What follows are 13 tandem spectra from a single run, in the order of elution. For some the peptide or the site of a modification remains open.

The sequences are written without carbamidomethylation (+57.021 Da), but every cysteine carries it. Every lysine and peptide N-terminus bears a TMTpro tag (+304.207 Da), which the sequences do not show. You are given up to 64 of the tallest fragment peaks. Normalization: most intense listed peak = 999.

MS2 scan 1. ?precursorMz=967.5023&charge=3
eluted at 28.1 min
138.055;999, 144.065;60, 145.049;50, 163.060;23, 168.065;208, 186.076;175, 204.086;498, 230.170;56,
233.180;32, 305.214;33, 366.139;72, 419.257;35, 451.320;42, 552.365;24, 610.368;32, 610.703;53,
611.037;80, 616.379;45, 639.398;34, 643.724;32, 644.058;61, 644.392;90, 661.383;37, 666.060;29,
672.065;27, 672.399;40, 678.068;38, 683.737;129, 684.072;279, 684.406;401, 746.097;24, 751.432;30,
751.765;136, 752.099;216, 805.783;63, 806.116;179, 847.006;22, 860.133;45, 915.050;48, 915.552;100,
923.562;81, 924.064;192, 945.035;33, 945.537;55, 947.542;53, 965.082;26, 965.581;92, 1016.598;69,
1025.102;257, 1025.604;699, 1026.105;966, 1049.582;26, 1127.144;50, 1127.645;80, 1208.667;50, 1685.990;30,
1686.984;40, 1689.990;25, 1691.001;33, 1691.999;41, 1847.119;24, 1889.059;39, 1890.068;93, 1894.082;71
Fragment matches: 138.055 -> ox HexNAc fragment | 144.065 -> ox HexNAc fragment | 168.065 -> ox HexNAc-2H2O | 186.076 -> ox HexNAc-H2O | 204.086 -> ox HexNAc | 305.214 -> intact tag | 366.139 -> ox HexHexNAc | 419.257 -> b1 | 451.320 -> y1 | 552.365 -> y2 | 639.398 -> y3 | 661.383 -> b3 | 683.737 -> Y1^3 | 684.072 -> Y1^3+i | 684.406 -> Y1^3+2i | 751.432 -> Y2^3 | 923.562 -> Y0^2 | 1025.102 -> Y1^2
Peptide call: NLEKN[Glycan:HexNAc2Hex4]STK
Estimated probability: 90%
PTMs: an N-glycan of composition HexNAc2Hex4 on N5; Error: +0.3 ppm; Protein's organism: Homo sapiens; Measured neutral mass: 2899.485 Da; Order not shown by the fragments: L2-E3, K4-N5

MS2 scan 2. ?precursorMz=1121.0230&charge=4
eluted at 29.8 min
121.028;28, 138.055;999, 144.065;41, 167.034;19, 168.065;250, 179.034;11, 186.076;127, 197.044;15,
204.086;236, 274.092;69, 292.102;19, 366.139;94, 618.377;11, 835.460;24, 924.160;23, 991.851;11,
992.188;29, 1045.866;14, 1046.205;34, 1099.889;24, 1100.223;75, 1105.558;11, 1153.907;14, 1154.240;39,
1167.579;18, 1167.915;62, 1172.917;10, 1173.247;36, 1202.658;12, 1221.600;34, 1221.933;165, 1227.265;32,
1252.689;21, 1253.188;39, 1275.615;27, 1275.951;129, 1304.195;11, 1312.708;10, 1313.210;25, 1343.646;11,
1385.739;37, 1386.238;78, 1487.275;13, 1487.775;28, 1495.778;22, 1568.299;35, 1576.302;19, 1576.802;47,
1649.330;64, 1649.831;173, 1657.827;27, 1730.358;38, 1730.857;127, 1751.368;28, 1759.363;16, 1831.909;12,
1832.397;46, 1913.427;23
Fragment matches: -
Peptide call: none found
Measured neutral mass: 4480.063 Da

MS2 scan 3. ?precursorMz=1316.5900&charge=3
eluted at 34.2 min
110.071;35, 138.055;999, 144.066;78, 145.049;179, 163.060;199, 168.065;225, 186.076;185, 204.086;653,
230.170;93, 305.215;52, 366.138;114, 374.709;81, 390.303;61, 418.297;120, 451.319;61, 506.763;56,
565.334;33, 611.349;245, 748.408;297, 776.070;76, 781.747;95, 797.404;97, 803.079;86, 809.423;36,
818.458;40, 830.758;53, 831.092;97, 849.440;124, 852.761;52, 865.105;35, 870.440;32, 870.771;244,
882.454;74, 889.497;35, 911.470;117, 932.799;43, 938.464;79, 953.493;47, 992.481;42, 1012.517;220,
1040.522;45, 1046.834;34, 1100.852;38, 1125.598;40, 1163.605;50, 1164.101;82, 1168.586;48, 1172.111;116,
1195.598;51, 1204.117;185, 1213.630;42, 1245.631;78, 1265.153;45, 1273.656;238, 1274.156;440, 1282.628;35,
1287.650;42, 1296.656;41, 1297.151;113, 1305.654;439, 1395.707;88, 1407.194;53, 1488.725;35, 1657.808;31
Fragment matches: 110.071 -> Imm-H | 138.055 -> ox HexNAc fragment | 144.066 -> ox HexNAc fragment | 168.065 -> ox HexNAc-2H2O | 186.076 -> ox HexNAc-H2O | 204.086 -> ox HexNAc | 305.215 -> intact tag | 366.138 -> ox HexHexNAc | 374.709 -> y3^2 | 390.303 -> a1 | 418.297 -> b1 | 451.319 -> y1 | 506.763 -> y5^2 | 565.334 -> b2 | 611.349 -> y2 | 748.408 -> y3 | 803.079 -> Y0^3 | 818.458 -> b5-CH4SO | 870.771 -> Y1^3 | 882.454 -> b5 | 889.497 -> b6-CH4SO | 911.470 -> y4 | 938.464 -> Y2^3 | 953.493 -> b6 | 992.481 -> Y3^3 | 1012.517 -> y5 | 1040.522 -> b7 | 1125.598 -> y6 | 1168.586 -> b8 | 1204.117 -> Y0^2 | 1282.628 -> b9 | 1305.654 -> Y1^2 | 1395.707 -> b10 | 1407.194 -> Y2^2
Peptide call: LM[Oxidation]STEASQN[Glycan:HexNAc2Hex7]ITYHCK
Estimated probability: 90%
PTMs: oxidation on M2 and an N-glycan of composition HexNAc2Hex7 on N9; Error: +0.7 ppm; Protein's organism: Homo sapiens; Measured neutral mass: 3946.748 Da; Order not shown by the fragments: S3-E5

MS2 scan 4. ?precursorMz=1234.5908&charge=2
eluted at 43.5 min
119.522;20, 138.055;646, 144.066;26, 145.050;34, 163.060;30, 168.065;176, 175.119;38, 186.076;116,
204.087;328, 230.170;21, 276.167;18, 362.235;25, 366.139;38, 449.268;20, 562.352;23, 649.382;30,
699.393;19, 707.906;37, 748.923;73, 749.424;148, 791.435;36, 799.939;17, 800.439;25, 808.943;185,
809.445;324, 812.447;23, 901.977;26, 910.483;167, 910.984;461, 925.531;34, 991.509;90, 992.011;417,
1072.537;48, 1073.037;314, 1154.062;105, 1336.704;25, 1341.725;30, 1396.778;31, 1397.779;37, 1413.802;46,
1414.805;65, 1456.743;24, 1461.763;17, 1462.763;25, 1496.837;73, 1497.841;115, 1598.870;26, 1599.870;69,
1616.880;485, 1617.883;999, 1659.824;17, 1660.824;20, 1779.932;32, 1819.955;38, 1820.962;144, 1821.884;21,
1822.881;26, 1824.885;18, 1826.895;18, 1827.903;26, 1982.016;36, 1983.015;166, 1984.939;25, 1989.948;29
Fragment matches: 138.055 -> ox HexNAc fragment | 144.066 -> ox HexNAc fragment | 168.065 -> ox HexNAc-2H2O | 175.119 -> y1 | 186.076 -> ox HexNAc-H2O | 204.087 -> ox HexNAc | 276.167 -> y2 | 362.235 -> b1 | 366.139 -> ox HexHexNAc | 449.268 -> b2 | 562.352 -> b3 | 649.382 -> b4 | 808.943 -> Y1^2 | 809.445 -> Y1^2+i | 812.447 -> b5 | 910.483 -> Y2^2 | 925.531 -> b6 | 991.509 -> Y3^2 | 1072.537 -> Y4^2 | 1413.802 -> Y0 | 1414.805 -> Y0+i | 1616.880 -> Y1 | 1819.955 -> Y2 | 1982.016 -> Y3
Peptide call: GSLSYLN[Glycan:HexNAc2Hex4]VTR
Estimated probability: 90%
PTMs: an N-glycan of composition HexNAc2Hex4 on N7; Error: +0.9 ppm; Protein's organism: Homo sapiens; Measured neutral mass: 2467.167 Da; Order not shown by the fragments: N7-V8

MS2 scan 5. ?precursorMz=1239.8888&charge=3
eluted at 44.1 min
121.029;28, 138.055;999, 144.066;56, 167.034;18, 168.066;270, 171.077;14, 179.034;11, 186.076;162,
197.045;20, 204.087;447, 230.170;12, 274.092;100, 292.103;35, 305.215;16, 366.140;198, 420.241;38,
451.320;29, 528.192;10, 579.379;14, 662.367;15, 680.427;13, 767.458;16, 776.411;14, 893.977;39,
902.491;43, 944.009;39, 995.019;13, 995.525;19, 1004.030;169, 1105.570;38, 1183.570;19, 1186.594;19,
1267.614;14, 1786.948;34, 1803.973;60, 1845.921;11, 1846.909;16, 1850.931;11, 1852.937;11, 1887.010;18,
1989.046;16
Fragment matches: 138.055 -> ox HexNAc fragment | 144.066 -> ox HexNAc fragment | 168.066 -> ox HexNAc-2H2O | 186.076 -> ox HexNAc-H2O | 204.087 -> ox HexNAc | 274.092 -> ox NeuAc-H2O | 292.103 -> ox NeuAc | 305.215 -> intact tag | 366.140 -> ox HexHexNAc | 420.241 -> b1 | 451.320 -> y1 | 528.192 -> ox Hex2HexNAc | 579.379 -> y2 | 662.367 -> b3 | 680.427 -> y3 | 767.458 -> y4 | 776.411 -> b4 | 902.491 -> Y0^2 | 1004.030 -> Y1^2 | 1105.570 -> Y2^2 | 1186.594 -> Y3^2 | 1267.614 -> Y4^2 | 1803.973 -> Y0
Peptide call: DIENFN[Glycan:HexNAc4Hex5NeuAc1]STQK
Estimated probability: 90%
PTMs: an N-glycan of composition HexNAc4Hex5NeuAc1 on N6; Error: +0.4 ppm; Protein's organism: Homo sapiens; Measured neutral mass: 3716.645 Da; Order not shown by the fragments: I2-E3, F5-N6

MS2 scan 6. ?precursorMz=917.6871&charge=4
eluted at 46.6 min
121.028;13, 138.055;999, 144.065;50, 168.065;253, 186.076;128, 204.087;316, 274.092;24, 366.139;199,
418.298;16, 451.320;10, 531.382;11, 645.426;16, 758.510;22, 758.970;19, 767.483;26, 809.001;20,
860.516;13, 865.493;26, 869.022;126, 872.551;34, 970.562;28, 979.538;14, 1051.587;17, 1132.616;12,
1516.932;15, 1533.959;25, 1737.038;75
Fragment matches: 138.055 -> ox HexNAc fragment | 144.065 -> ox HexNAc fragment | 168.065 -> ox HexNAc-2H2O | 186.076 -> ox HexNAc-H2O | 204.087 -> ox HexNAc | 366.139 -> ox HexHexNAc | 418.298 -> b1 | 451.320 -> y1 | 531.382 -> b2 | 645.426 -> b3 | 758.510 -> b4 | 767.483 -> Y0^2 | 869.022 -> Y1^2 | 872.551 -> b5 | 970.562 -> Y2^2 | 1051.587 -> Y3^2 | 1132.616 -> Y4^2 | 1533.959 -> Y0 | 1737.038 -> Y1
Peptide call: LLNINPNK carrying about 2134 Da of N-glycan of unsettled composition
Estimated probability: 90%
Measured neutral mass: 3666.719 Da

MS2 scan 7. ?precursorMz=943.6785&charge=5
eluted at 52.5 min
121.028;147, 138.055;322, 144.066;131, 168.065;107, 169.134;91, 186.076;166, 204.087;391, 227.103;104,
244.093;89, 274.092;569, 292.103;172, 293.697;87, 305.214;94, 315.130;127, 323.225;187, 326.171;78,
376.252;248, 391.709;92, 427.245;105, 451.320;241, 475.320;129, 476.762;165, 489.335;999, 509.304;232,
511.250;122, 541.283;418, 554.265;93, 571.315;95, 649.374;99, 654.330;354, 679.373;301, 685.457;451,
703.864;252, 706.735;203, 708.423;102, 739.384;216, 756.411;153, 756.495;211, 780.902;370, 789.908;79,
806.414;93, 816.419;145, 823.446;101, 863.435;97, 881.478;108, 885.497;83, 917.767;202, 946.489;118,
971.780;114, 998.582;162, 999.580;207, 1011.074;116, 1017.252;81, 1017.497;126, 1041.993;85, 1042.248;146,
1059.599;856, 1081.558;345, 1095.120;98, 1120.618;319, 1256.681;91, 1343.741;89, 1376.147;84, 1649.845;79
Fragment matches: -
Peptide call: unassigned
Measured neutral mass: 4713.356 Da

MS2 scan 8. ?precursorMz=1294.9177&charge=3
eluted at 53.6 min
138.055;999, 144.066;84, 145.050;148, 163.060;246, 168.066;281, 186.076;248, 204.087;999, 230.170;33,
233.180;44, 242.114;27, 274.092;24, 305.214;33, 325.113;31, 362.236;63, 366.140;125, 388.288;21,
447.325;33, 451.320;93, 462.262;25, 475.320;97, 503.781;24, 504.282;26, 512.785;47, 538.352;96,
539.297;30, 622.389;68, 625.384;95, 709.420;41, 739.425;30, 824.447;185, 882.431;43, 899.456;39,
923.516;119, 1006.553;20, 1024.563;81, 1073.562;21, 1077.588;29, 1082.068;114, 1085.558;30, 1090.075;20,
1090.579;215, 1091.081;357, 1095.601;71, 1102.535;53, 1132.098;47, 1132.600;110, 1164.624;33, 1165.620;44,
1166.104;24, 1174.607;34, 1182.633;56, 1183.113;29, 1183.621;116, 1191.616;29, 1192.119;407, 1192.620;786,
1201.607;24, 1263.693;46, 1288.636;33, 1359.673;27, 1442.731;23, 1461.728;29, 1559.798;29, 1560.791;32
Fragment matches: 138.055 -> ox HexNAc fragment | 144.066 -> ox HexNAc fragment | 168.066 -> ox HexNAc-2H2O | 186.076 -> ox HexNAc-H2O | 204.087 -> ox HexNAc | 305.214 -> intact tag | 362.236 -> b1 | 366.140 -> ox HexHexNAc | 447.325 -> a2 | 451.320 -> y1 | 475.320 -> b2 | 538.352 -> y2 | 622.389 -> b3 | 625.384 -> y3 | 709.420 -> b4 | 739.425 -> y4 | 824.447 -> b5 | 882.431 -> y5-NH3 | 899.456 -> y5 | 923.516 -> b6 | 1006.553 -> b7-H2O | 1024.563 -> b7 | 1077.588 -> b8-H2O | 1085.558 -> y7 | 1090.579 -> Y0^2 | 1091.081 -> Y0^2+i | 1095.601 -> b8 | 1164.624 -> b9-H2O | 1165.620 -> b9-H2O+i | 1182.633 -> b9 | 1192.119 -> Y1^2 | 1192.620 -> Y1^2+i | 1263.693 -> b10-H2O
Peptide call: GIFSDVTASVCN[Glycan:HexNAc2Hex8]SSK
Estimated probability: 90%
PTMs: an N-glycan of composition HexNAc2Hex8 on N12; Error: +1.5 ppm; Protein's organism: Homo sapiens; Measured neutral mass: 3881.731 Da; Order not shown by the fragments: none

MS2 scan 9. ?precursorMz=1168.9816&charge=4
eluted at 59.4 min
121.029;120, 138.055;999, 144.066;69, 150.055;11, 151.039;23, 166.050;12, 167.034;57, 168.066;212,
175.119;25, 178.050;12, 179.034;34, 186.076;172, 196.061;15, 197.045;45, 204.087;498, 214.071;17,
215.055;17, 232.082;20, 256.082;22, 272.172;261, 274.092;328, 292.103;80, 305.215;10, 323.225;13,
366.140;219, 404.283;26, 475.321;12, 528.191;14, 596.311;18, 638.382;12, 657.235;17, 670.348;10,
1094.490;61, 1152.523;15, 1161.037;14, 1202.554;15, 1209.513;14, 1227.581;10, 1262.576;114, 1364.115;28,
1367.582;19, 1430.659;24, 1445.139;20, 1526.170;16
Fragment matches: -
Peptide call: no peptide assigned
Measured neutral mass: 4671.897 Da

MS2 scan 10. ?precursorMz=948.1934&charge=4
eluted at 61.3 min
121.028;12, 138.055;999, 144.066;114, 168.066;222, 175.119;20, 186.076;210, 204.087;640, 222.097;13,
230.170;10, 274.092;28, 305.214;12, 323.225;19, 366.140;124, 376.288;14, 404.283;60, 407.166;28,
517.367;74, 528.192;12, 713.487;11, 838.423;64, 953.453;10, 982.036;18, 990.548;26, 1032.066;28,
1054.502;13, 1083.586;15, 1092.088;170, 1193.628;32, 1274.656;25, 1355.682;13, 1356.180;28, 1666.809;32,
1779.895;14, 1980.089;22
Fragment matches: 138.055 -> ox HexNAc fragment | 144.066 -> ox HexNAc fragment | 168.066 -> ox HexNAc-2H2O | 175.119 -> y1 | 186.076 -> ox HexNAc-H2O | 204.087 -> ox HexNAc | 305.214 -> intact tag | 366.140 -> ox HexHexNAc | 376.288 -> a1 | 404.283 -> b1 | 517.367 -> b2 | 528.192 -> ox Hex2HexNAc | 713.487 -> b4 | 838.423 -> y6 | 953.453 -> y7 | 990.548 -> Y0^2 | 1054.502 -> y8 | 1092.088 -> Y1^2 | 1193.628 -> Y2^2 | 1274.656 -> Y3^2 | 1355.682 -> Y4^2 | 1356.180 -> Y4^2+i | 1980.089 -> Y0
Peptide call: VLPVNVTDYCQLVR, glycosylated (about 1810 Da of glycan, composition uncertain)
Estimated probability: 90%
Measured neutral mass: 3788.744 Da

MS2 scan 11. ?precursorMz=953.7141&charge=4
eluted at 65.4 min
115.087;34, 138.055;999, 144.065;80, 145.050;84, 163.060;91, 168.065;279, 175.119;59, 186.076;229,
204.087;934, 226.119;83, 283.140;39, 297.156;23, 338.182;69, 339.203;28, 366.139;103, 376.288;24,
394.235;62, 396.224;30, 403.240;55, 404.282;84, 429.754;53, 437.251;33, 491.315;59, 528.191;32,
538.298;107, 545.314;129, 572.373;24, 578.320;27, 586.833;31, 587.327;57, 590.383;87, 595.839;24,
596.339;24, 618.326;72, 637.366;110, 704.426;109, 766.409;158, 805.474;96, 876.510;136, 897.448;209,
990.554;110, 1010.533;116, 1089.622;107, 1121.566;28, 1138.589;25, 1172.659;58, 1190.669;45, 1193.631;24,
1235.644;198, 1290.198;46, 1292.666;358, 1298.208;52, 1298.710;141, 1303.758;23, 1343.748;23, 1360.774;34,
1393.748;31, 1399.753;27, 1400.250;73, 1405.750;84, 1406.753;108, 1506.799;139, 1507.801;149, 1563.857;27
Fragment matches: 138.055 -> ox HexNAc fragment | 144.065 -> ox HexNAc fragment | 168.065 -> ox HexNAc-2H2O | 175.119 -> y1 | 186.076 -> ox HexNAc-H2O | 204.087 -> ox HexNAc | 226.119 -> PQ internal | 283.140 -> GPQ internal | 338.182 -> y2 | 339.203 -> PQL internal | 366.139 -> ox HexHexNAc | 376.288 -> a1 | 396.224 -> LGPQ internal | 404.282 -> b1 | 437.251 -> y3 | 491.315 -> b2 | 528.191 -> ox Hex2HexNAc | 538.298 -> y4 | 572.373 -> b3-H2O | 590.383 -> b3 | 618.326 -> y10^2 | 637.366 -> y5 | 704.426 -> b4 | 766.409 -> y6 | 805.474 -> b5 | 876.510 -> b6 | 897.448 -> y7 | 990.554 -> b7 | 1010.533 -> y8 | 1089.622 -> b8 | 1121.566 -> y9-NH3 | 1138.589 -> y9 | 1172.659 -> b9-H2O | 1190.669 -> b9 | 1235.644 -> y10 | 1292.666 -> y11 | 1298.208 -> Y0^2 | 1298.710 -> Y0^2+i | 1303.758 -> b10 | 1343.748 -> b11-NH3 | 1360.774 -> b11 | 1399.753 -> Y1^2 | 1400.250 -> Y1^2+i | 1405.750 -> y12 | 1406.753 -> y12+i | 1506.799 -> y13 | 1507.801 -> y13+i
Peptide call: VSVNTAN[Glycan:HexNAc2Hex5]VTLGPQLMEVTVYR
Estimated probability: 90%
PTMs: an N-glycan of composition HexNAc2Hex5 on N7; Error: -0.5 ppm; Protein's organism: Homo sapiens; Measured neutral mass: 3810.827 Da; Order not shown by the fragments: none

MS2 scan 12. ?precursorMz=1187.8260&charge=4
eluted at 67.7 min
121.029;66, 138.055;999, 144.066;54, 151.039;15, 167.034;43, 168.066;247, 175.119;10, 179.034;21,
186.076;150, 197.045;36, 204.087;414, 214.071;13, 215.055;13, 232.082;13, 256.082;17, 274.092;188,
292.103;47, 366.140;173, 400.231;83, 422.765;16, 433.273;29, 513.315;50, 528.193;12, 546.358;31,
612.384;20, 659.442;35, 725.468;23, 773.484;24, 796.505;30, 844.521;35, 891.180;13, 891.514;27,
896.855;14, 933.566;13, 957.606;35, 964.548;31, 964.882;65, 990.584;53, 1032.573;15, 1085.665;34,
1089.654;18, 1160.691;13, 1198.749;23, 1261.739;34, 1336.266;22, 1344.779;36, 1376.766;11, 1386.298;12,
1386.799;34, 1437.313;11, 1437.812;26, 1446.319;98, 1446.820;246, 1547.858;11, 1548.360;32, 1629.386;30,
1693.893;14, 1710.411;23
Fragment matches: -
Peptide call: no confident match
Measured neutral mass: 4747.275 Da

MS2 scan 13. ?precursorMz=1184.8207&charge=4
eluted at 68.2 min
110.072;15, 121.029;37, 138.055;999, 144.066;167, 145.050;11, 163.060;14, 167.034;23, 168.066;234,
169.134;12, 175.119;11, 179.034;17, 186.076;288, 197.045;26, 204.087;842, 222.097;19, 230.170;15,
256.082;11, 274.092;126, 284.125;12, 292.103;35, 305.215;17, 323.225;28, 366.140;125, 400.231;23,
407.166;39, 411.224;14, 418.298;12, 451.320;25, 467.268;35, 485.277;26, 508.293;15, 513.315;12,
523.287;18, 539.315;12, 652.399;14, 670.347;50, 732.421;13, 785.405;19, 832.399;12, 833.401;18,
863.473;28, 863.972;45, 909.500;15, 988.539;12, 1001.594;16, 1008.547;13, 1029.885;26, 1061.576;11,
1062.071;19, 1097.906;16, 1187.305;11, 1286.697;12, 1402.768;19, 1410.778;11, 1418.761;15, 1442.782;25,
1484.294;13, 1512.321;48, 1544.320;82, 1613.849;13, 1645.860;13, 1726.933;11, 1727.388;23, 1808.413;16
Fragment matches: 138.055 -> ox HexNAc fragment | 144.066 -> ox HexNAc fragment | 168.066 -> ox HexNAc-2H2O | 175.119 -> y1 | 186.076 -> ox HexNAc-H2O | 204.087 -> ox HexNAc | 305.215 -> intact tag | 366.140 -> ox HexHexNAc | 539.315 -> b2 | 652.399 -> b3 | 909.500 -> b5 | 988.539 -> y14^2 | 1029.885 -> Y1^3 | 1442.782 -> Y0^2 | 1544.320 -> Y1^2 | 1645.860 -> Y2^2
Peptide call: AYIQEFQEFSKNISVM[Oxidation]LGR, glycosylated (about 1851 Da of glycan, composition uncertain), taking the precursor as the M+1 isotope peak
Estimated probability: 90%
Measured neutral mass: 4735.254 Da

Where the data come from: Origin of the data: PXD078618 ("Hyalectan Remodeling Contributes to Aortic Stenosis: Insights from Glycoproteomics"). Source species: Homo sapiens. Recorded for this sample: material: aortic valve leaflet; extract: guanidine HCl extract, glycopeptide enriched (HILIC-Z); multiplexed groups: control valve, noncalcified and calcified regions of diseased valve, pooled reference. Proteolytic enzyme: trypsin. Instrument used: Orbitrap Ascend. Fragmentation used: HCD.